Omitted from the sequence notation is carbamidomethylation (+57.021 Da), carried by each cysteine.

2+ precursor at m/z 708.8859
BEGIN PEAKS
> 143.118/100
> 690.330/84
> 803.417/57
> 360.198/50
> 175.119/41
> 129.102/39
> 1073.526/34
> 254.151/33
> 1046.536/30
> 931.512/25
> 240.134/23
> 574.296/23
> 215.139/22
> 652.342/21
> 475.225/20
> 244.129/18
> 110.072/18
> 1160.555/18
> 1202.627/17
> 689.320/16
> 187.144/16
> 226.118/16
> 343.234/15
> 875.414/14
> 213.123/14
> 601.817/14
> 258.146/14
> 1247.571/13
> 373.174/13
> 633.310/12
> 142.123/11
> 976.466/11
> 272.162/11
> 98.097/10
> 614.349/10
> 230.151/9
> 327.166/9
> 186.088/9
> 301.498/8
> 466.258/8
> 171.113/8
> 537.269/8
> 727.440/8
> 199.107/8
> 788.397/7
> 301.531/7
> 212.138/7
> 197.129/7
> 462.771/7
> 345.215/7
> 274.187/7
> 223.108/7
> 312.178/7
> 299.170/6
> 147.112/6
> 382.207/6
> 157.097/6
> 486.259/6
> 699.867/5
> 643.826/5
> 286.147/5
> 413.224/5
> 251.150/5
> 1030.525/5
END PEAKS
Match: ITGVDKLGGYTHR (confidence 0.99)
PTMs: none; Intensity explained: 63%; Cleavages seen: 11 of 12; Stretches of unproven order: G9-Y10
Fragment matches: 110.072 -> immonium H | 129.102 -> int(GV-CO) | 143.118 -> int(LG-CO) | 157.097 -> int(GV) | 171.113 -> int(LG) | 175.119 -> y1 | 187.144 -> a2 | 197.129 -> b2-H2O | 215.139 -> b2 | 240.134 -> int(TGV-H2O) | 244.129 -> int(DK) | 254.151 -> b3-H2O | 258.146 -> int(TGV) | 272.162 -> b3 | 299.170 -> b6-NH3^2 | 312.178 -> y2 | 373.174 -> int(TGVD) | 413.224 -> y3 | 466.258 -> y8^2 | 486.259 -> b5 | 601.817 -> y11^2 | 614.349 -> b6 | 633.310 -> y5 | 643.826 -> y12-NH3^2 | 652.342 -> y12^2 | 690.330 -> y6 | 727.440 -> b7 | 803.417 -> y7 | 931.512 -> y8 | 1046.536 -> y9 | 1202.627 -> y11

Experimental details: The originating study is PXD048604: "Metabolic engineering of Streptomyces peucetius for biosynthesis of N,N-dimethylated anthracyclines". The analysed material came from Streptomyces peucetius subsp. caesius. The proteins were cleaved with trypsin. Run on Q Exactive HF, fragmented with HCD.